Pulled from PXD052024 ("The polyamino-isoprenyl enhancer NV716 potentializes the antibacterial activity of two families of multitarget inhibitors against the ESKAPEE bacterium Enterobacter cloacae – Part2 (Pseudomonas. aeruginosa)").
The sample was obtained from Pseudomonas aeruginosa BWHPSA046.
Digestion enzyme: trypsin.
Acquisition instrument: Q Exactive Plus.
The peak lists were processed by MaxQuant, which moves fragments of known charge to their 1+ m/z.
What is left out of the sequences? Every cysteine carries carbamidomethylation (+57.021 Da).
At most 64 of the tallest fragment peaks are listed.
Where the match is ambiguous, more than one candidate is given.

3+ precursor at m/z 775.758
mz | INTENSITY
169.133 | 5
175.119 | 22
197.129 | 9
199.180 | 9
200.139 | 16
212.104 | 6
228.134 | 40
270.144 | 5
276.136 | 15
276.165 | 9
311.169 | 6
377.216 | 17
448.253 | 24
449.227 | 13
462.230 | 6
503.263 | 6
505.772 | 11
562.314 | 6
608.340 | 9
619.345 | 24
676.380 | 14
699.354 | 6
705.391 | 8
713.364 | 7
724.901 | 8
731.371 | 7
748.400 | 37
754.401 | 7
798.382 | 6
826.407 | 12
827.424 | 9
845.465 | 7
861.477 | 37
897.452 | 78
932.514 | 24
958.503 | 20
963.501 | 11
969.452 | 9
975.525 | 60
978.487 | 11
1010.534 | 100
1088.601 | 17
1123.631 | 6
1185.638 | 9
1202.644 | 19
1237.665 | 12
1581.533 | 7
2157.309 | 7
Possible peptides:
* VPTPNVSMAILNLNLEK[Carbamyl]ATTR | 90%
PTMs: carbamylation on K17
Calculated mass: 2324.2522 Da
Backbone bonds with an ion: 15 of 20
Protein match: Glyceraldehyde-3-phosphate dehydrogenase-like protein (gap2, Q02PG5)
Measured neutral mass: 2324.252 Da
Order not fixed by the main ion series: V1-P2, T3-V6, S7-M8
Labelled peaks: 175.119 is y(1)+, 276.165 is y(2)+, 377.216 is y(3)+, 448.253 is y(4)+, 619.345 is y(5)+, 748.400 is y(6)+, 861.477 is y(7)+, 975.525 is y(8)+, 1088.601 is y(9)+, 1202.644 is y(10)+, 197.129 is b(2)+, 608.340 is b(6)+, 826.407 is b(8)+, 897.452 is b(9)+, 1010.534 is b(10)+, 1123.631 is b(11)+, 1237.665 is b(12)+, 731.371 is y(6)-NH3+, 958.503 is y(8)-NH3+, 1185.638 is y(10)-NH3+, 169.133 is a(2)+, 200.139 is int. LN-CO, 212.104 is int. PN, 228.134 is int. LN